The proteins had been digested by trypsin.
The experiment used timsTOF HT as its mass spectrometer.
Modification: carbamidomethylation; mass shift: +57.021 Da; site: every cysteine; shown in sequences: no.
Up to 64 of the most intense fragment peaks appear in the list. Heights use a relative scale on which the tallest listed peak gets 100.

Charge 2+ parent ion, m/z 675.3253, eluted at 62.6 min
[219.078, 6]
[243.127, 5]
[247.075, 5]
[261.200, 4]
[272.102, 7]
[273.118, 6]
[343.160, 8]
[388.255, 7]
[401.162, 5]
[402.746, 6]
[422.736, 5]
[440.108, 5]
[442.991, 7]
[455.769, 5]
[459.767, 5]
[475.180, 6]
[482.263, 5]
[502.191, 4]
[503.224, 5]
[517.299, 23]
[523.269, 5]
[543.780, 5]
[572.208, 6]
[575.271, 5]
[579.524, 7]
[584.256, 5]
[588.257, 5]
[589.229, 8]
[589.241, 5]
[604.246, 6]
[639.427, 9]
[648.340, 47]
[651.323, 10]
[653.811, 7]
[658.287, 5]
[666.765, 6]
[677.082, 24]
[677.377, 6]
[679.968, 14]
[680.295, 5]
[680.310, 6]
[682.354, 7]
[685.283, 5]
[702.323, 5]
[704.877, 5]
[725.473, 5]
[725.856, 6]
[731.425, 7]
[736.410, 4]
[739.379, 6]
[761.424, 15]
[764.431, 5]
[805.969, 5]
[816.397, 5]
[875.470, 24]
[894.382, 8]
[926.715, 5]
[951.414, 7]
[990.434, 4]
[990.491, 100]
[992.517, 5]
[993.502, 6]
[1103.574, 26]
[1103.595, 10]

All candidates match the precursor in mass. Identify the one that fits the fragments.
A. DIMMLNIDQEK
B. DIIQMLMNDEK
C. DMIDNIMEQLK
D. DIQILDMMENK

The answer is C, DMIDNIMEQLK.

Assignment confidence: almost certain
Peak assignments:
- 990.49: y8
- 648.34: y5
- 1103.57: y9
- 875.47: y7
- 517.30: y4
- 761.42: y6
- 343.16: int(IDN)
- 589.23: b5
- 388.26: y3
- 572.21: b5-17
- 219.08: a2
- 475.18: b4
- 685.28: b6-17
- 247.08: b2
- 543.78: y9-17^2